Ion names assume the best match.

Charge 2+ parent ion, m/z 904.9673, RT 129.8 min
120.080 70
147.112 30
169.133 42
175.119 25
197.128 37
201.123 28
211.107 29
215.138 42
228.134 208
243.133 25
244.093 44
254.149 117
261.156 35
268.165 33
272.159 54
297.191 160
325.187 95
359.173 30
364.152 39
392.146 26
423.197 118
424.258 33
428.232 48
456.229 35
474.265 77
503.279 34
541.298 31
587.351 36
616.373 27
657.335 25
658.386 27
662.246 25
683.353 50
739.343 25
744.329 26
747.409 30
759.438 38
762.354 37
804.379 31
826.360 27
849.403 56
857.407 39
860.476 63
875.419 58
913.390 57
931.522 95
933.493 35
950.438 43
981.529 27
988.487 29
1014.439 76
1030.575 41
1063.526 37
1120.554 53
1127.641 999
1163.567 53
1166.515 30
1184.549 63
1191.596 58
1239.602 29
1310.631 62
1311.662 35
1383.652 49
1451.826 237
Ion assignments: 147.112 y(1) | 261.156 y(2) | 503.279 y(4) | 616.373 y(5) | 933.493 y(7) | 1163.567 y(9) | 1310.631 y(10) | 272.159 b(3) | 747.409 b(7) | 254.149 b(3)-H2O | 120.080 immonium F
Top candidate: ASLVQFTEWMLELNK
Certainty: 0.90
Modifications: none; Molecular formula: C83H129N19O24S; Calculated monoisotopic mass: 1807.9179 Da; Termini: one end was not made by the enzyme; Order taken from the database: A1-L3, V4-Q5, W9-M10, E12-L13

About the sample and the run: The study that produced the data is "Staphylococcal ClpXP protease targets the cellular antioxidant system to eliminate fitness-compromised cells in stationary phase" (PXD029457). Source organism: Staphylococcus aureus. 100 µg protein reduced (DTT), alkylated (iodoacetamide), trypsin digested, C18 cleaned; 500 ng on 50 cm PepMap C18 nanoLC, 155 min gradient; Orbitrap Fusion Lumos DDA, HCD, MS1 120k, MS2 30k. Digestion enzyme: trypsin. Spectra from Orbitrap Fusion Lumos.